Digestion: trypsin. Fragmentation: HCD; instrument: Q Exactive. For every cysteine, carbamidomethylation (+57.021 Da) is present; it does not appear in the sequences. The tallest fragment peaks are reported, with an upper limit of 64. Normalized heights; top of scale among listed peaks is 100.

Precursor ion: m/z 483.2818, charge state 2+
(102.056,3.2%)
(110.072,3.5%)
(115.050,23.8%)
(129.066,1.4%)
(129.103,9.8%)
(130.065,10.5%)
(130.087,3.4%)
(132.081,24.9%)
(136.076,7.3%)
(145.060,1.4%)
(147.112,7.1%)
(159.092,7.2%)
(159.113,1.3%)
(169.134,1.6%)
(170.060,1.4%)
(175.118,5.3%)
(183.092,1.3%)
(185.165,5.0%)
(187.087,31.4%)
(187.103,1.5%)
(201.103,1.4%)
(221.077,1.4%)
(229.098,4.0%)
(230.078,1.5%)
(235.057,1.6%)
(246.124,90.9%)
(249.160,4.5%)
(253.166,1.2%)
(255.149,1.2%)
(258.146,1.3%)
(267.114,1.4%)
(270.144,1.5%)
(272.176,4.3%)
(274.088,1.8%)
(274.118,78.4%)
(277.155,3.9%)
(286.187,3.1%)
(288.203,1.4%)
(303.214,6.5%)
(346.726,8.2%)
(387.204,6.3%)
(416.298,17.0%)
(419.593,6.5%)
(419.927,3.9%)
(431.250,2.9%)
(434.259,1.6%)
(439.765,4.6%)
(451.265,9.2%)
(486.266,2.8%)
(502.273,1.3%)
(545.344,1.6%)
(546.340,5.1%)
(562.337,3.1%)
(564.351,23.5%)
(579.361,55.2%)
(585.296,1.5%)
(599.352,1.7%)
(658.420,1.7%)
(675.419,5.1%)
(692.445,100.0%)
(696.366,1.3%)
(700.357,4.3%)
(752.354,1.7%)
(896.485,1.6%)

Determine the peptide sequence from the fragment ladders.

For precursor m/z 483.2818 and charge 2+: neutral mass 964.549 Da.

y series (read from the C-terminus; start 19.018, water plus a proton):
y1 147.112: +128.094 = K
y2 303.214: +156.102 = R
y3 416.298: +113.084 = L/I
y4 579.361: +163.063 = Y
y5 692.445: +113.084 = L/I
MH+ exceeds the last y ion by 273.11, corresponding to possibly C(+57.02) + L/I, or S + W

Start at 1.007 (a proton) and follow the b series from the N-terminus:
b2 274.118: +273.111 = possibly C(+57.02) + L/I, or S + W
b3 387.204: +113.086 = L/I

Together the steps give {273.111}LYLRK, with each open stretch written as its mass. L is written for L/I.

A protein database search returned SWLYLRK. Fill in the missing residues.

273.111 Da is SW, whose residues add up to 273.111.
Calculated mass 964.549 Da; observed 964.549 Da.

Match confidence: secure
Peaks accounted for: [(129.103, "y1-H2O+"), (130.087, "y1-NH3+"), (136.076, "imm Y"), (147.112, "y1+"), (159.092, "imm W"), (246.124, "a2+"), (249.160, "int. LY-CO"), (274.118, "b2+"), (277.155, "int. LY"), (286.187, "y2-NH3+"), (303.214, "y2+"), (346.726, "y5++"), (387.204, "b3+"), (416.298, "y3+"), (431.250, "y6-NH3++"), (439.765, "y6++"), (546.340, "int. LYLR"), (562.337, "y4-NH3+"), (579.361, "y4+"), (675.419, "y5-NH3+"), (692.445, "y5+")]